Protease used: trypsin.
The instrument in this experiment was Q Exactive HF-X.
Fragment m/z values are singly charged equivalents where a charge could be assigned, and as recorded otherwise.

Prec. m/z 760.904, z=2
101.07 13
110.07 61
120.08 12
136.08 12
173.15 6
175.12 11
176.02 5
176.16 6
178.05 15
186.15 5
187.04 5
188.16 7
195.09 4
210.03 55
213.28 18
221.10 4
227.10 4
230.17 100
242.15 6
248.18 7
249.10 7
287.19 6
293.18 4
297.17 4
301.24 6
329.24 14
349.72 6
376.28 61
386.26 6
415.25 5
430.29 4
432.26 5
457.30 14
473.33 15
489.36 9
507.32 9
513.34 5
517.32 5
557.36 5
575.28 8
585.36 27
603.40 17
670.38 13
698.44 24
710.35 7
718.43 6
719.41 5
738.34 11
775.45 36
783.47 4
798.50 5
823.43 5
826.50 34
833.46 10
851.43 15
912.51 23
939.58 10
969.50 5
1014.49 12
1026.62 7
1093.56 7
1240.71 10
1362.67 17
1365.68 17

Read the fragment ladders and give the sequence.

A precursor at m/z 760.904 with charge 2+ means a neutral mass of 1519.793 Da.

y ions read from the C-terminal end; the starting point is water plus a proton (19.018):
y1 376.28: +357.26 = K(+229.16)
y2 507.32: +131.04 = M
y3 670.38: +163.06 = Y
y4 783.47: +113.09 = L/I
The gap from the last y ion to the whole peptide (MH+) is 737.33, which corresponds to a gap, left open

Take a proton (1.007) as the start and read the b series from the N-terminus:
b1 287.19: +286.18 = G with the terminal +229.16
b2 415.25: +128.06 = Q
b3 575.28: +160.03 = C(+57.02)
b4 738.34: +163.06 = Y
b5 851.43: +113.09 = L/I
b6 1014.49: +163.06 = Y
Subtracting water and the last b ion from MH+: 488.30 = a gap that may be K(+229.16) + M (this step gives no order)

Match = [TMT6plex]-GQC[Carbamidomethyl]YLYMK[TMT6plex], mass (calc.) = 1519.793 Da. The steps do not tell L from I, so the letters chosen there are not shown by the ladders.

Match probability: 99%
Annotated peaks: 376.28: y1; 507.32: y2; 670.38: y3; 783.47: y4; 287.19: b1; 415.25: b2; 575.28: b3; 738.34: b4; 851.43: b5; 1014.49: b6; 710.35: a4; 823.43: a5; 101.07: immonium Q; 136.08: immonium Y; 230.17: intact tag